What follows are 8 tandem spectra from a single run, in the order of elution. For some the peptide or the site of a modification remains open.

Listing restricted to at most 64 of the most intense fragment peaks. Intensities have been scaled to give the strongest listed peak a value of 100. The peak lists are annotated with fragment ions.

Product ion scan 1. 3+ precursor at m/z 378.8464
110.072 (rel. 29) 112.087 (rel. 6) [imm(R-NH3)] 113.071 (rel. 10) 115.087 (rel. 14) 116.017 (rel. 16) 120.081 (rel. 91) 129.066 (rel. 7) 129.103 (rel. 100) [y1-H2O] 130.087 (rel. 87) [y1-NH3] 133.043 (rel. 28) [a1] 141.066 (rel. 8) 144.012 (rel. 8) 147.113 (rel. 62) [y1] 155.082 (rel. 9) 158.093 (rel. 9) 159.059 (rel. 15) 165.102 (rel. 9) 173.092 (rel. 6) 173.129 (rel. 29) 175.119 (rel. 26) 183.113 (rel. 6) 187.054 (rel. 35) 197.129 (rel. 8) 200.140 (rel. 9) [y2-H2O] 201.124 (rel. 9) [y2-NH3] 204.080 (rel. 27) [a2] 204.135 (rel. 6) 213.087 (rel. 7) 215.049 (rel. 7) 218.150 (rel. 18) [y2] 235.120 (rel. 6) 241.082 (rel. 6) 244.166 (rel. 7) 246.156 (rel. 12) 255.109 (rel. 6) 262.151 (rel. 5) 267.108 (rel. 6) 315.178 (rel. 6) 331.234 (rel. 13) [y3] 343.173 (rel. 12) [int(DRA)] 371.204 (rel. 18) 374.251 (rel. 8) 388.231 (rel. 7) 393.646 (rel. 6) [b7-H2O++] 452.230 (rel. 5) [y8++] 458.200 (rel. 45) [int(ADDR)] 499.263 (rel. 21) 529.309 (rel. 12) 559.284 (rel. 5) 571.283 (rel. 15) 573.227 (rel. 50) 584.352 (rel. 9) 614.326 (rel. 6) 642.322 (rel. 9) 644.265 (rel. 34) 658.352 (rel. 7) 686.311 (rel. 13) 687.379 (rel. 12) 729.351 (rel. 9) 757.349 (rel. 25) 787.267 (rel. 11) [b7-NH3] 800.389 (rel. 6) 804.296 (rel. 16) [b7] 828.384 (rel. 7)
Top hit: C(+57.02)ADDRADLAK (0.90)

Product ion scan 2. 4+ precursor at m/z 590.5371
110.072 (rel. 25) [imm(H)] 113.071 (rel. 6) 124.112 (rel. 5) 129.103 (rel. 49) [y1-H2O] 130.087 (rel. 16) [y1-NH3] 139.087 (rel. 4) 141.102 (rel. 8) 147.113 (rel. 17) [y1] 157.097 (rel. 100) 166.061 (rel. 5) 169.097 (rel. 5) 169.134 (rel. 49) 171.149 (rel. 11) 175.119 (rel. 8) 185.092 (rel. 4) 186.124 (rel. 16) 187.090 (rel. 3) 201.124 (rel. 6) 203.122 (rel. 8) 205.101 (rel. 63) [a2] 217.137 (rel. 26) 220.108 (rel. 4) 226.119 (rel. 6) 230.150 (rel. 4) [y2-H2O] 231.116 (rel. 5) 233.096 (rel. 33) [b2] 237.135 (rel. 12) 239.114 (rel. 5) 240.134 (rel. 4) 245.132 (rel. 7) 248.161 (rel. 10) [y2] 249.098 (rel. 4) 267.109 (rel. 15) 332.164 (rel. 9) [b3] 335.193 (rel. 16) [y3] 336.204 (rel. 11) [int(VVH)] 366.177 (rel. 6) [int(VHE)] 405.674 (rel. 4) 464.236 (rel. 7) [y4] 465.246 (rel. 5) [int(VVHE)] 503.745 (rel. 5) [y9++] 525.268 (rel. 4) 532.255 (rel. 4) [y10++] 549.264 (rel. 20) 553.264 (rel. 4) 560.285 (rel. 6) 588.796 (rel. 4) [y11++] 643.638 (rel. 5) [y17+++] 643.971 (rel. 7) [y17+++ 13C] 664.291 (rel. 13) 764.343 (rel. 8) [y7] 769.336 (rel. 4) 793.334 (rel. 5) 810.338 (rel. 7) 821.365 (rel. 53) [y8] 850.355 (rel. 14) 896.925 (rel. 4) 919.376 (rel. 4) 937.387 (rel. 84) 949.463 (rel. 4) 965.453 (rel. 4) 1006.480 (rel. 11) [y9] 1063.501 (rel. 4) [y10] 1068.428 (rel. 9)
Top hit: TMVVHEKQDDLGK(+57.02)GGNEESTK (0.50) / TMVVHEK(+57.02)QDDLGKGGNEESTK (0.10) / TMVVH(+57.02)EKQDDLGKGGNEESTK (0.10) / another sequence or form (0.30)
These differ only in where the modification sits.

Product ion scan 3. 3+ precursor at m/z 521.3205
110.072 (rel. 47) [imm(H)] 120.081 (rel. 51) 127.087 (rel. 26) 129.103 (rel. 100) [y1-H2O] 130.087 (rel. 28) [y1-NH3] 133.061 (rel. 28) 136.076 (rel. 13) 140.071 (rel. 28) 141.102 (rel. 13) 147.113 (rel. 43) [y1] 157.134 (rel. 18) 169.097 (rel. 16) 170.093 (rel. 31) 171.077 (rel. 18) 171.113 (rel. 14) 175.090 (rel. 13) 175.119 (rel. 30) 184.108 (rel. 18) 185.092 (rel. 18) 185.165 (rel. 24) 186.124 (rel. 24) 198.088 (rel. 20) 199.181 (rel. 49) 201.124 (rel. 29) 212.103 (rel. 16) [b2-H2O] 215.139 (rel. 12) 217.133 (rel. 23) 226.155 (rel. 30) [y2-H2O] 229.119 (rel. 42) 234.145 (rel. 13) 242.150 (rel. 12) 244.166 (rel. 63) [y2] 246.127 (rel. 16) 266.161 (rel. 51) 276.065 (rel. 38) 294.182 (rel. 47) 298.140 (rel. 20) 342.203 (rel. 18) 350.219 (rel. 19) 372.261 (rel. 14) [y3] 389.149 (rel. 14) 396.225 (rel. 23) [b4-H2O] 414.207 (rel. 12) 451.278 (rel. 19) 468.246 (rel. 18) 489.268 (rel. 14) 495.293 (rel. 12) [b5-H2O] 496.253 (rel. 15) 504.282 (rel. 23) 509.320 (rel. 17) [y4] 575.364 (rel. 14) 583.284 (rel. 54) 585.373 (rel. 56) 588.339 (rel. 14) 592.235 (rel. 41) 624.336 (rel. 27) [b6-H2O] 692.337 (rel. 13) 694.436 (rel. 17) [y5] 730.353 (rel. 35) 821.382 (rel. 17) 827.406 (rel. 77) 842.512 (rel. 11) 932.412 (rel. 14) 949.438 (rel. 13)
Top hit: QTALVELLK(+57.02)HKPK (0.40) / another sequence or form (0.60)

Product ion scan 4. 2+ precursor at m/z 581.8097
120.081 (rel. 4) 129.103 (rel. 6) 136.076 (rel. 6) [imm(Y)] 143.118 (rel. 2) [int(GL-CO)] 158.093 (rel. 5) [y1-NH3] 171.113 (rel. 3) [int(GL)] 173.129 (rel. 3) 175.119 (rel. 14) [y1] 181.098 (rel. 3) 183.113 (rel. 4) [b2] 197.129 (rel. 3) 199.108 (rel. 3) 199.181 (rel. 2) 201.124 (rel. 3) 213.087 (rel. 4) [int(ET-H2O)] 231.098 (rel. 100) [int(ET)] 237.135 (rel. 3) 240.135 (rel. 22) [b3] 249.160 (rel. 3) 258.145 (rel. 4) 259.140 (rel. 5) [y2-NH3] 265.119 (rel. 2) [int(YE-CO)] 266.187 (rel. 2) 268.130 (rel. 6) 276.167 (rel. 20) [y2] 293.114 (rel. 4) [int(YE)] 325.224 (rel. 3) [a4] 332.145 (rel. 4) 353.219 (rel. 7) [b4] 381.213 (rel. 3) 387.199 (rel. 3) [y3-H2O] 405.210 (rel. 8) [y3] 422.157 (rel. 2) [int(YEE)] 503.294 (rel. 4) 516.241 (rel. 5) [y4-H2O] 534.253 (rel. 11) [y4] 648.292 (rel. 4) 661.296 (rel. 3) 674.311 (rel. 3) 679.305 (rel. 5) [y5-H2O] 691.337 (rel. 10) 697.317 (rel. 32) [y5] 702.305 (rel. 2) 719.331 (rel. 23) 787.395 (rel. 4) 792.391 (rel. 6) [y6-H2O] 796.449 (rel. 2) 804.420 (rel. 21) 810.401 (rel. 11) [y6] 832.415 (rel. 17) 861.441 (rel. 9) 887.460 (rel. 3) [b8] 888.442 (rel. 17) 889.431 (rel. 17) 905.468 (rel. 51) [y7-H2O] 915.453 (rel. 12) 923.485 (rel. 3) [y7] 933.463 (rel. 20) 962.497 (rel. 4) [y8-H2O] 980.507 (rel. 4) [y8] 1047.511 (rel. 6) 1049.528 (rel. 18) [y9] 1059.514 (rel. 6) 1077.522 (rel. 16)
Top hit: IS(-18.01)GLIYEETR (0.80) / another sequence or form (0.20)

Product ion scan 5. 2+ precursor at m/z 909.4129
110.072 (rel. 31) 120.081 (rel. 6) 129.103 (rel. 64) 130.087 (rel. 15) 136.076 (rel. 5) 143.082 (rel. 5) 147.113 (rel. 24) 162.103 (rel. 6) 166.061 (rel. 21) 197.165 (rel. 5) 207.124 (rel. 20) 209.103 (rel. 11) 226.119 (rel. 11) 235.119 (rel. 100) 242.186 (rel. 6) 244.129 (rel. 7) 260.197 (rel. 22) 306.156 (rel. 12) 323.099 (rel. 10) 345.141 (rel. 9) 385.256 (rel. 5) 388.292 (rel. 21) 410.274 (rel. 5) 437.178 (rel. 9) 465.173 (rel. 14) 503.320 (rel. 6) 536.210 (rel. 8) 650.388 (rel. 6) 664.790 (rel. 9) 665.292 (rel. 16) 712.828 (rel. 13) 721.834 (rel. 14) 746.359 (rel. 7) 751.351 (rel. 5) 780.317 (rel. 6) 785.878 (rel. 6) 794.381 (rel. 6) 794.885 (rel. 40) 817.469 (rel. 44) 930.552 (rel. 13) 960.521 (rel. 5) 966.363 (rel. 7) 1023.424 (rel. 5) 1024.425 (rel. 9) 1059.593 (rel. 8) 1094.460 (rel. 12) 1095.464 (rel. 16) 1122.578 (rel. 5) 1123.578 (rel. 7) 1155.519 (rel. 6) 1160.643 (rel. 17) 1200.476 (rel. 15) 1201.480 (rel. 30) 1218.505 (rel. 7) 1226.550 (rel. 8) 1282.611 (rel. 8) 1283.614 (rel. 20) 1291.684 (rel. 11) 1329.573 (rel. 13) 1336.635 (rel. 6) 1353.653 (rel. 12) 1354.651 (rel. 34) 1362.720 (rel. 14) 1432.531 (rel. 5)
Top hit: no peptide assigned

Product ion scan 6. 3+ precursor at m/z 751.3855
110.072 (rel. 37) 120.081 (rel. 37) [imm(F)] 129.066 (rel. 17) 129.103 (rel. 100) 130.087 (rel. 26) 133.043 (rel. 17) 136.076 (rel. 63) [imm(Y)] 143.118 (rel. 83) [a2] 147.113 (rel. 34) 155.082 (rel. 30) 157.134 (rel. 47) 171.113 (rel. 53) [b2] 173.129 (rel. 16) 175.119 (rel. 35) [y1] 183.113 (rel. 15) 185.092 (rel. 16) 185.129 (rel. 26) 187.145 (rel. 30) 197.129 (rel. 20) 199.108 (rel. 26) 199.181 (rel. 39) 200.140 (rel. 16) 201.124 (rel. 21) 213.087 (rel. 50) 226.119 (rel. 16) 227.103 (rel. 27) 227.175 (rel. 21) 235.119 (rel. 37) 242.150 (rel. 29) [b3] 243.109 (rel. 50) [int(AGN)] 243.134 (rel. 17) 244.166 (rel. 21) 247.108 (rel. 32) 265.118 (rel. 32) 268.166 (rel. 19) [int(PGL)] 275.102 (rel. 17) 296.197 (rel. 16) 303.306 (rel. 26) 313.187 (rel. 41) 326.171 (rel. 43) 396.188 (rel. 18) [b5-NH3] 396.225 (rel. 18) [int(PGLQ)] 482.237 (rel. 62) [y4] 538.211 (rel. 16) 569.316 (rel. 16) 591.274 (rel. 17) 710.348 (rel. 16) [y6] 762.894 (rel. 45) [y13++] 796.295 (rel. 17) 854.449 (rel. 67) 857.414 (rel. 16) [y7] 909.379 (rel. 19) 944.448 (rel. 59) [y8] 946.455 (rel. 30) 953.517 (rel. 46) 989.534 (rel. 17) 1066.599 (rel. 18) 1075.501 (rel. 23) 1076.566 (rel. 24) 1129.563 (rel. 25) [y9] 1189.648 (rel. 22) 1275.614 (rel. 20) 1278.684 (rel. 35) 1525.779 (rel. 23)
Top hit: AVAGNISDPGLQK(+57.02)SFLDSGYR (0.40) / another sequence or form (0.60)

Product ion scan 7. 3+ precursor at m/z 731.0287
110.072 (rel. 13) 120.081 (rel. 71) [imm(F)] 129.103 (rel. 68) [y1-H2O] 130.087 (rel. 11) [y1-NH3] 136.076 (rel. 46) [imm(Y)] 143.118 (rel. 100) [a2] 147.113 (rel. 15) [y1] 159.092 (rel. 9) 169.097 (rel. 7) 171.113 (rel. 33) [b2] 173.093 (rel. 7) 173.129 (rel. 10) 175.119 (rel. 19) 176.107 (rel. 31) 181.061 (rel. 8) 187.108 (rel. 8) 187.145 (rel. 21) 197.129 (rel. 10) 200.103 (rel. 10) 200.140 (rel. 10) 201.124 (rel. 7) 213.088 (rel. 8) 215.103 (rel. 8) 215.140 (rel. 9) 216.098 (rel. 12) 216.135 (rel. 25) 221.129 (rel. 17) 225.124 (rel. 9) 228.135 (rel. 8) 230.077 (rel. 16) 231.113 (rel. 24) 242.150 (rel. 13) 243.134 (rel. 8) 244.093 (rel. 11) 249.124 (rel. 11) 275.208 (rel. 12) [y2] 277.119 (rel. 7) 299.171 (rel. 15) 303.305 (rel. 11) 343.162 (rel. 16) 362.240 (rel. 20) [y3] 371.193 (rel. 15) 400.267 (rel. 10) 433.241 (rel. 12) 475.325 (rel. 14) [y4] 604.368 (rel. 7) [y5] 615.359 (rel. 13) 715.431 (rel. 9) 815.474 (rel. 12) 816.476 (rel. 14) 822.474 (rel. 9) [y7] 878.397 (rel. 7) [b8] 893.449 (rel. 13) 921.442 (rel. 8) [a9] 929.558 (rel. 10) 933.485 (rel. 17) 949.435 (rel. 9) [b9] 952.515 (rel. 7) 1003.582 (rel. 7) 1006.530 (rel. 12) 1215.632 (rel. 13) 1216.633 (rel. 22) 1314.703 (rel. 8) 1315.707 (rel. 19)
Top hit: GIVDQSQQAYQEAFEISKK plus a sodium ion in place of a proton (+21.982 Da), site not determined (0.90)

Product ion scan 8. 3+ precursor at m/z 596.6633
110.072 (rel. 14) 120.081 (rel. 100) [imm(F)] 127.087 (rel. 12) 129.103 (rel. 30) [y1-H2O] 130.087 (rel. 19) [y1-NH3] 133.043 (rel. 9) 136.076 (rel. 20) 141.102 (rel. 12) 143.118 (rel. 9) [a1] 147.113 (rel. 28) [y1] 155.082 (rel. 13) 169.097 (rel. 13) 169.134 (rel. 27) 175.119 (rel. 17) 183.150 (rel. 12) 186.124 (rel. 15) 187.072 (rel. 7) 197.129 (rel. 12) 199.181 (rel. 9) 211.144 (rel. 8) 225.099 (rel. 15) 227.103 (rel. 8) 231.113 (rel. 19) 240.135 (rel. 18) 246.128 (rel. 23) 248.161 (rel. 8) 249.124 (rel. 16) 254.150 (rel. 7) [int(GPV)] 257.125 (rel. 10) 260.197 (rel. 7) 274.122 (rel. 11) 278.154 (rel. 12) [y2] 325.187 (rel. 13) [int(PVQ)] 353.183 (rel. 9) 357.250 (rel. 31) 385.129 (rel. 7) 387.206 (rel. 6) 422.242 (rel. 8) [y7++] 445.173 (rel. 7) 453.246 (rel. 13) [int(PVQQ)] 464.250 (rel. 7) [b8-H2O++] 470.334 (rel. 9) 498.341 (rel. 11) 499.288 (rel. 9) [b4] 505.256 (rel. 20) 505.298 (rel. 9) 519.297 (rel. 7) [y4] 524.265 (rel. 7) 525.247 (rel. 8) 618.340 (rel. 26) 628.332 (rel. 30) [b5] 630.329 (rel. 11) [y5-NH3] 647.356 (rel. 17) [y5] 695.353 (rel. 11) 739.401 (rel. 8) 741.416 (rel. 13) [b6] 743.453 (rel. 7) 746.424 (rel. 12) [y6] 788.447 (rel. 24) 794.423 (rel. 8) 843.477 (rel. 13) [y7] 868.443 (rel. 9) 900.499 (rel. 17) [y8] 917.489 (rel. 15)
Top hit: (+57.02)-IAKEEIFGPVQQIMK (0.45) / IAK(+57.02)EEIFGPVQQIMK (0.25) / another sequence or form (0.30)
These differ only in where the modification sits.

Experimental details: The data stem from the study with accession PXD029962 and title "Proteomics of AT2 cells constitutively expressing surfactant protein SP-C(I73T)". Species of origin: Mus musculus. Recorded for this sample: strain: C57BL/6J; material: isolated lung alveolar type 2 cells; genotype: wild type (WT/CreERT). The protein sample was treated with trypsin for digestion. Spectra were recorded on Q Exactive HF using HCD fragmentation.